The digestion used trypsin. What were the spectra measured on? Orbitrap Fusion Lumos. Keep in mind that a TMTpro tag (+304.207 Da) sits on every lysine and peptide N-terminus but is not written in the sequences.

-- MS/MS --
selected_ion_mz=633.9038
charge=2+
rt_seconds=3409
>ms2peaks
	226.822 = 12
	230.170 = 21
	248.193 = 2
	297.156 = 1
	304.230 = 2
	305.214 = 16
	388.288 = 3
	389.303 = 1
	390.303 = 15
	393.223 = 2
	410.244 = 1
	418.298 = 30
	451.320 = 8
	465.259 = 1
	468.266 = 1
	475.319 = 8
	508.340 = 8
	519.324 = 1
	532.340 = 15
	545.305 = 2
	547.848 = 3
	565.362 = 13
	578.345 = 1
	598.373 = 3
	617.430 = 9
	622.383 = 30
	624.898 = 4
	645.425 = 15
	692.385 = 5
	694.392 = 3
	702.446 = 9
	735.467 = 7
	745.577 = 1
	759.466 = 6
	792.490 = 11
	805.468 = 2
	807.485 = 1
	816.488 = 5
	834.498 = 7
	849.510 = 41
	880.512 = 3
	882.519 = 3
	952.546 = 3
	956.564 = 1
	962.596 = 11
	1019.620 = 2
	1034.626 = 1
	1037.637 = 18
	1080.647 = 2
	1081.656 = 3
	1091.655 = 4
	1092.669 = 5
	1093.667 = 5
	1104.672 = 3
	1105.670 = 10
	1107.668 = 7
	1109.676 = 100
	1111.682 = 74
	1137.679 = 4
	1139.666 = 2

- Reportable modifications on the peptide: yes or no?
  None.

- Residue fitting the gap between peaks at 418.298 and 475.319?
  The spacing of 57.021 matches glycine (G), whose residue mass is 57.021.

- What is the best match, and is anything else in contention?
  LGGLGGGK (confidence 99%)

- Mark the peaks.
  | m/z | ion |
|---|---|
| 305.214 | cleaved tag |
| 390.303 | a1+ |
| 418.298 | b1+ |
| 451.320 | y1+ |
| 475.319 | b2+ |
| 508.340 | y2+ |
| 532.340 | b3+ |
| 565.362 | y3+ |
| 617.430 | a4+ |
| 622.383 | y4+ |
| 624.898 | precursor-H2O++ |
| 645.425 | b4+ |
| 702.446 | b5+ |
| 735.467 | y5+ |
| 759.466 | b6+ |
| 792.490 | y6+ |
| 816.488 | b7+ |
| 849.510 | y7+ |

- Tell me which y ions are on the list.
  y1, y2, y3, y4, y5, y6 and y7.